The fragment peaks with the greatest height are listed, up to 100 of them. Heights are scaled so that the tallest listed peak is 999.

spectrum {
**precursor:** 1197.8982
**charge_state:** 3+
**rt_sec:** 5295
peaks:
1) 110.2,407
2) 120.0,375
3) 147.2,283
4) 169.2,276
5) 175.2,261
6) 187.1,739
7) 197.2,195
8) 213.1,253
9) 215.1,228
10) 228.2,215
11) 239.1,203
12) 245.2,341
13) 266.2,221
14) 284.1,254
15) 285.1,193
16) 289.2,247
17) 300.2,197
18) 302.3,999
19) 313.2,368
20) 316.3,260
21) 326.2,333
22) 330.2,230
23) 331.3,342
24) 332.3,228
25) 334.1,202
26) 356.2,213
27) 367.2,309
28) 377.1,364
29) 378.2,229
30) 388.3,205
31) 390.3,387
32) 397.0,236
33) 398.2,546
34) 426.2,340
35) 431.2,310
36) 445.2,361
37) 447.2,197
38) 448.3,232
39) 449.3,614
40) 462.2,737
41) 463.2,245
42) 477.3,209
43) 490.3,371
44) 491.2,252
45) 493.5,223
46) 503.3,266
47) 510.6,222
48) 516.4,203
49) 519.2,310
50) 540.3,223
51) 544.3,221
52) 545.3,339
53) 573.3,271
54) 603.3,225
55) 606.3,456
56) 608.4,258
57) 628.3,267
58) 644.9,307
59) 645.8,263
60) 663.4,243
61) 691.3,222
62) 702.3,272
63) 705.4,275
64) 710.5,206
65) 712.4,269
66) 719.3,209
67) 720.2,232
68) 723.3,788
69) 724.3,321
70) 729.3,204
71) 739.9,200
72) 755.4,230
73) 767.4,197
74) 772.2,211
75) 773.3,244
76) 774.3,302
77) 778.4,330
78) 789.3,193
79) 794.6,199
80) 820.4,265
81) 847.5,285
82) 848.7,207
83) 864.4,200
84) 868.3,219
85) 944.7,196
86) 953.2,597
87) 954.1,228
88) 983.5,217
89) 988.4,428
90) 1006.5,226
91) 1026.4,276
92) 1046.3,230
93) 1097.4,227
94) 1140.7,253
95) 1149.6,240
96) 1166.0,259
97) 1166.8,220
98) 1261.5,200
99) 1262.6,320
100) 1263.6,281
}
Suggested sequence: DGEFVDGVNLHTVTMSHPDIIEDSYTISETAAK
Probability correct: 0.90
Competing matches: none
Formula: C155H239N39O57S | Monoisotopic mass: 3590.6723 Da | Bonds covered: 14 of 32 | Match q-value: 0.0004 | Protein's organism: Salmonella phage
Peak labels:
147.2,y1
289.2,y3
390.3,y4
519.2,y5
606.3,y6
719.3,y7
820.4,y8
983.5,y9
302.3,b3
449.3,b4
663.4,b6
720.2,b7
1026.4,b19++
1261.5,b23++
284.1,b3-H2O
431.2,b4-H2O
702.3,b7-H2O or y7-NH3
110.2,Imm-H
120.0,Imm-F

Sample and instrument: Source species: Salmonella phage SPN3US. Sample conditions: material: cells; medium: M9CA medium with glucose. Digestion enzyme: trypsin. Note that the instrument was Orbitrap Fusion Lumos. The fragment scans are low resolution (about ±0.5 m/z).